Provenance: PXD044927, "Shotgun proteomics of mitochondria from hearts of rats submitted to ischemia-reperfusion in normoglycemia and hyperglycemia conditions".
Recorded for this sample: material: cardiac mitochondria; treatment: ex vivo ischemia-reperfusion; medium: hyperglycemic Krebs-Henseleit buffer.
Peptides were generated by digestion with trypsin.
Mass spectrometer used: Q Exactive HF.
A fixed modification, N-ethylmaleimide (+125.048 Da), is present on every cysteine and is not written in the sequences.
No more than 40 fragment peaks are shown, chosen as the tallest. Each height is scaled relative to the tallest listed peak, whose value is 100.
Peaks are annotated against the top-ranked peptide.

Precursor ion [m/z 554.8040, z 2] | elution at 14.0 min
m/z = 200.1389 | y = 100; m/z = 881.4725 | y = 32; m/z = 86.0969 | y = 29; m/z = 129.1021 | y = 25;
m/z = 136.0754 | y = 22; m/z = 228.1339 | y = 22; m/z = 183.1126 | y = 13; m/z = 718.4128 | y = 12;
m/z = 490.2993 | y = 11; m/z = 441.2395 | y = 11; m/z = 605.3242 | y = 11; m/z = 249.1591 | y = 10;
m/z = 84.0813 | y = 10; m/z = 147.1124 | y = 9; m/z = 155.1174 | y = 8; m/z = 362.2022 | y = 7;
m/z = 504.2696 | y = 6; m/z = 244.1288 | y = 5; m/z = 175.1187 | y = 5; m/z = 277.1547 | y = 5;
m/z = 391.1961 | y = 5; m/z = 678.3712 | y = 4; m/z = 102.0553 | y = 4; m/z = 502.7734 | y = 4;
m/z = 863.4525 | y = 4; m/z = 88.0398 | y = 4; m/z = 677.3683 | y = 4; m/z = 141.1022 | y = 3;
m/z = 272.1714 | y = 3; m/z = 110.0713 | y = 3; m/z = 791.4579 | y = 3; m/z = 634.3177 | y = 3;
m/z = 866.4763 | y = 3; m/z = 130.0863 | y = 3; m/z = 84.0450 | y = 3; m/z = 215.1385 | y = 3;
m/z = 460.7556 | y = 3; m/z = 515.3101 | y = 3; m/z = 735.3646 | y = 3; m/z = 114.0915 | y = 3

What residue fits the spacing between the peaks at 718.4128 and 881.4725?
The residue mass of tyrosine (Y) is 163.0633, which matches the gap of 163.0597.

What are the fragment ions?
147.11 is y1 +K, 362.20 is y3 +NT, 490.30 is y4 +K, 605.32 is y5 +D, 718.41 is y6 +I, 881.47 is y7 +Y, 441.24 is y7 2+, 228.13 is b2 +NI, 391.20 is b3 +Y, 129.10 is y1-H2O, 130.09 is y1-NH3, 863.45 is y7-H2O, 200.14 is a2, 244.13 is internal-DK, 249.16 is internal-IY-CO, 277.15 is internal-IY, 84.08 is imm(K-NH3), 86.10 is imm(L/I), 88.04 is imm(D), 136.08 is imm(Y)

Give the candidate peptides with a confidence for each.
NIYIDKNTK
Match confidence: very strong, 99%

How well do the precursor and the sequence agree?
Using the theoretical m/z of 554.8035, one obtains an error of +0.9 ppm.

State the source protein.
Succinate--CoA ligase [ADP/GDP-forming] subunit alpha, mitochondrial (Suclg1, P13086), residues 49 to 57.

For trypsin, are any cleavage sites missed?
1, on the C-terminal side of K6.